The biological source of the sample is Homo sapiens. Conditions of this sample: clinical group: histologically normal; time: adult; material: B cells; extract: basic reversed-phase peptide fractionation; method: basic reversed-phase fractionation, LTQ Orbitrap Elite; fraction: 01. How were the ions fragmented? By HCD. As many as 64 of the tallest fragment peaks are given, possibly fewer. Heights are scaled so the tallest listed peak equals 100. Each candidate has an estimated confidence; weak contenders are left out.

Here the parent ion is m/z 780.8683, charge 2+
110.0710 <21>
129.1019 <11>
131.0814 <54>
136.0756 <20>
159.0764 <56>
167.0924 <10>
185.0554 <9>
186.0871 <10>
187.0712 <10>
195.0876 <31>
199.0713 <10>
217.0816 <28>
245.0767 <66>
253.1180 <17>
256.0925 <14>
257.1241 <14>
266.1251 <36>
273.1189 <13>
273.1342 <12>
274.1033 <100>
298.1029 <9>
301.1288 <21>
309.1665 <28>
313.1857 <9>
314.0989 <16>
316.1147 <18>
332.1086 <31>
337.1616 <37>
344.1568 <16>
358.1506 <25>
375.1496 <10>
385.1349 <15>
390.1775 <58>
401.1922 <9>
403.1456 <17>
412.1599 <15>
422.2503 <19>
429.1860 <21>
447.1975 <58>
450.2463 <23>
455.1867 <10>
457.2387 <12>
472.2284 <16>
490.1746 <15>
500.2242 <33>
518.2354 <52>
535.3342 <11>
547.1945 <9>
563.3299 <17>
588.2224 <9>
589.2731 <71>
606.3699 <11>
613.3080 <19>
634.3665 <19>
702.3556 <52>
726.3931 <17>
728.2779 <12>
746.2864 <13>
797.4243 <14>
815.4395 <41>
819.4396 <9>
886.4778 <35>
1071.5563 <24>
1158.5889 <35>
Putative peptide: SADESGQALLAAGHYA
Estimated confidence: 0.99
Formula: C66H101N19O25; Precursor error: +0.3 ppm; Bonds covered: 13 of 15; From protein: Spectrin alpha chain, non-erythrocytic 1 (SPTAN1, Q13813); Residues whose order the peaks leave open: S1-A2, Y15-A16
Fragment assignments:
imm. H 110.0710
a2 131.0814
imm. Y 136.0756
b2 159.0764
internal GH-CO 167.0924
internal GQ 186.0871
internal AD 187.0712
internal GH 195.0876
internal ES-H2O 199.0713
internal ES 217.0816
internal DE 245.0767
y2 253.1180
b3-H2O 256.0925
internal GQA 257.1241
internal AGH 266.1251
internal SGQ 273.1189
internal HY-CO 273.1342
b3 274.1033
internal ADE-H2O 298.1029
internal HY 301.1288
internal QAL 313.1857
internal DES-H2O 314.0989
internal ADE 316.1147
internal DES 332.1086
internal AAGH 337.1616
internal SGQA 344.1568
internal GHY 358.1506
a4 375.1496
b4-H2O 385.1349
y3 390.1775
b4 403.1456
y4-H2O 429.1860
y4 447.1975
b5 490.1746
y5 518.2354
b6 547.1945
y6 589.2731
y7 702.3556
b8-H2O 728.2779
y8 815.4395
y9 886.4778
y11 1071.5563
y12 1158.5889